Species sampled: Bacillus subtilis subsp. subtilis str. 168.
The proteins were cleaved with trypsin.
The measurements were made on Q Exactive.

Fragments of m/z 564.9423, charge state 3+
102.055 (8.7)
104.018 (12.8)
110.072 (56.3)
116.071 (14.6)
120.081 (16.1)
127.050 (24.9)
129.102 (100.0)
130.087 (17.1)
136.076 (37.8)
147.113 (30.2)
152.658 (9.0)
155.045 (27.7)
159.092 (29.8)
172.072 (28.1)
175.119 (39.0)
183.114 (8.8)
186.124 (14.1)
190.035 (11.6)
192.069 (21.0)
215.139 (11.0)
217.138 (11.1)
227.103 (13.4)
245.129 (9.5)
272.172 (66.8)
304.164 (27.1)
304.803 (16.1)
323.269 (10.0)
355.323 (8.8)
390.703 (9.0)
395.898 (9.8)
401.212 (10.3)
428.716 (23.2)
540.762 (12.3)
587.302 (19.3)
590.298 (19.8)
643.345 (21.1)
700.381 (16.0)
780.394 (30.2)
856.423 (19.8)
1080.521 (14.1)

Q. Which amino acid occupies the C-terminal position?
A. Residue: arginine (R).

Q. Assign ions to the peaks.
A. 175.119: y1, 272.172: y2, 401.212: y3, 643.345: y5, 780.394: y6, 390.703: y6++, 1080.521: y8, 540.762: y8++, 590.298: y9++, 172.072: b2, 155.045: b2-NH3, 227.103: int(EP), 102.055: Imm-E, 110.072: Imm-H, 159.092: Imm-W

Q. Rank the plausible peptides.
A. GNENVVNWHEIEPR - 99%

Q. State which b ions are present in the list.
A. b2.

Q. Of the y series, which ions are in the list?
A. y1, y2, y3, y5, y6, y8 and y9.